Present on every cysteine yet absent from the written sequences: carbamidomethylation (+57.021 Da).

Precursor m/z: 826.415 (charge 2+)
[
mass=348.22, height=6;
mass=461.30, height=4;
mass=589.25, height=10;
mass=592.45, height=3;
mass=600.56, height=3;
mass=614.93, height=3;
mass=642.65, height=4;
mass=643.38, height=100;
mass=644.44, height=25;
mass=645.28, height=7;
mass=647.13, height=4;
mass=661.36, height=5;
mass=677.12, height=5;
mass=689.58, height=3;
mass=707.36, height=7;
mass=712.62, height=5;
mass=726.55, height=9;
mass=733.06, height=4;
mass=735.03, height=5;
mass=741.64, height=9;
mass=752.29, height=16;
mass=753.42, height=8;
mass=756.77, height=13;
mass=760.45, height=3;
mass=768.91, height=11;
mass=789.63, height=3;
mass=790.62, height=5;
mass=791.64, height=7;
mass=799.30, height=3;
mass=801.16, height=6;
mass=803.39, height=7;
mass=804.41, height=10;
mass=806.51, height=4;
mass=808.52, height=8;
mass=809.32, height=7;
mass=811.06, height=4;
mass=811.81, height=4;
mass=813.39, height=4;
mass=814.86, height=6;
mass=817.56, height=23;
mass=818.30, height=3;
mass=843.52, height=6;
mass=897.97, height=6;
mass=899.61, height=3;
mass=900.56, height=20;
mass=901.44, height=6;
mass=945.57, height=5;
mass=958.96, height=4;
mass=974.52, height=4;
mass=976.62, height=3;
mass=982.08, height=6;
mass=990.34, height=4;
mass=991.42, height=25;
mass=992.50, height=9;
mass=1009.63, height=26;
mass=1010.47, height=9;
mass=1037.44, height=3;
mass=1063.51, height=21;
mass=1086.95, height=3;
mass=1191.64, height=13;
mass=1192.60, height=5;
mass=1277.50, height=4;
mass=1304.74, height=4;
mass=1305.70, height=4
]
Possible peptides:
1. M(+15.99)AELQYGSIPELER (99%)
Formula: C71H114N18O25S; Monoisotopic mass: 1650.7923 Da; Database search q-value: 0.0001; Residues the ladder does not order: M1-E3, S8-I9, P10-R14
Fragment ions:
mz,ion
348.22,b3
461.30,b4
589.25,b5
643.38,y5
644.44,y5 M+1
752.29,b6
753.42,b6 M+1
817.56,parent-H2O 2+
843.52,y7
900.56,y8
901.44,y8 M+1
991.42,b9-H2O
1009.63,b9
1010.47,b9 M+1
1063.51,y9
1191.64,y10
1192.60,y10 M+1
1304.74,y11
1305.70,y11 M+1

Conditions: Label-free quantitative proteomics of the free-living diazotroph Azotobacter chroococcum grown under nitrogen-fixing (diazotrophic) and/or phosphorus-mobilizing conditions. Cells were sampled at matched growth and consumption rates to compare proteome changes between conditions. The dataset was later reanalysed to test how statistical methods affect functional enrichment. Sample conditions: organism: Azotobacter chroococcum; strain: NCIMB 8003; material: cells. The protease used was trypsin. Run on Orbitrap Fusion, fragmented with CID. Fragments were measured at unit resolution, so match them within 0.5 m/z.